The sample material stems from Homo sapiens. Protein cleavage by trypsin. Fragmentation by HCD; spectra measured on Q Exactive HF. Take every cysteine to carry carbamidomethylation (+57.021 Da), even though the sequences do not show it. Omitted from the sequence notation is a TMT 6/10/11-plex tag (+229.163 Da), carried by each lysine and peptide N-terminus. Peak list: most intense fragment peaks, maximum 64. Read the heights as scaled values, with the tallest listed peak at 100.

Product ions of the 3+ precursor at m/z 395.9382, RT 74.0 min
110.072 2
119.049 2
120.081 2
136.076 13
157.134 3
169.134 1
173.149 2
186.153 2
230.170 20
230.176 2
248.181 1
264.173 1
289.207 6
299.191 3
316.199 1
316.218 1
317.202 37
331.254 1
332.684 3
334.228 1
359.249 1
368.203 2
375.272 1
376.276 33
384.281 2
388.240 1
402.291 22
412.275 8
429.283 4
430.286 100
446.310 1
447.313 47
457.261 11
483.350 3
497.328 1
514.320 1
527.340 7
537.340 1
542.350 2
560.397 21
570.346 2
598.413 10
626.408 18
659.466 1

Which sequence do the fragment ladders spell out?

Neutral precursor mass: 1184.793 Da, from m/z 395.9382 at charge 3+.

For the y series, read from the C-terminus and start from water plus a proton (19.018):
y1 376.276: +357.258 = K(+229.16)
y2 447.313: +71.037 = A
y3 560.397: +113.084 = L/I
y4 659.466: +99.069 = V
Between the last y ion and the whole peptide (MH+): 526.33 = a gap of unknown composition

From a start of one proton (1.007), the b ions read from the N-terminal end:
b1 317.202: +316.195 = S with the terminal +229.16
b2 430.286: +113.084 = L/I
b3 527.340: +97.054 = P
b4 626.408: +99.068 = V
Gap from the last b ion to MH+ - H2O: 541.38 = a gap of unknown composition

The matched peptide reads SIPVLAK and has a calculated mass of 1184.790 Da. Telling L from I takes more than these masses.

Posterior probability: 0.90
Lower-ranked matches: SLPVLAK	0.05
Marked peaks (best match): 230.170 [intact tag] | 289.207 [a1] | 317.202 [b1] | 359.249 [y1-NH3] | 376.276 [y1] | 402.291 [a2] | 412.275 [b2-H2O] | 430.286 [b2] | 447.313 [y2] | 527.340 [b3] | 560.397 [y3] | 598.413 [a4] | 626.408 [b4] | 659.466 [y4]